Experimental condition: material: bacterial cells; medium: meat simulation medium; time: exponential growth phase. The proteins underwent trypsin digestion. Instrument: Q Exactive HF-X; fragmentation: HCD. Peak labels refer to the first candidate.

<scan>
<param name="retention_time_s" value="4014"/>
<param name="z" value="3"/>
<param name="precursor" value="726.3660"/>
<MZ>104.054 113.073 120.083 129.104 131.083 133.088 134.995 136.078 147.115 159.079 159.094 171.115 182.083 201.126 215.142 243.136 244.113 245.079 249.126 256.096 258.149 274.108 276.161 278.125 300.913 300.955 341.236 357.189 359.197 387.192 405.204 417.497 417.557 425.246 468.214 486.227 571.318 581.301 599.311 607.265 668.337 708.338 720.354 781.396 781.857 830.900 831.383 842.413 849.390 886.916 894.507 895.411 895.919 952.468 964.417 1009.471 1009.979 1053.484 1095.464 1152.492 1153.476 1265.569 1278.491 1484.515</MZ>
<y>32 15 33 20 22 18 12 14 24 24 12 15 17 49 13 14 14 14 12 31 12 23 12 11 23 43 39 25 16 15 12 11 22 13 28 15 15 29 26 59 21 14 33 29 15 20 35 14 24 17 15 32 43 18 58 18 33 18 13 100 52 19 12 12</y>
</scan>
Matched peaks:
- y10, 1152.492
- y5, 607.265
- y8, 964.417
- int(IS), 201.126
- y7-H2O, 831.383
- y6, 720.354
- imm. M, 104.054
- b5-H2O, 581.301
- b4-H2O, 468.214
- b5, 599.311
- y7, 849.390
- y1, 147.115
- y1-H2O, 129.104
- y11, 1265.569
- y3-H2O, 387.192
- int(LG), 171.115
- b8-H2O, 894.507
- b4, 486.227
- a5, 571.318
- int(DE), 245.079
- b2, 243.136
- y9, 1095.464
- a2, 215.142
- y2-H2O, 258.149
- y3, 405.204
- y2, 276.161
Possible peptides:
* ELQDIISILGMDELSDEEK, probability 0.99
Chemical formula: C92H153N21O37S
Monoisotopic mass: 2176.0457 Da
Intensity explained: 46%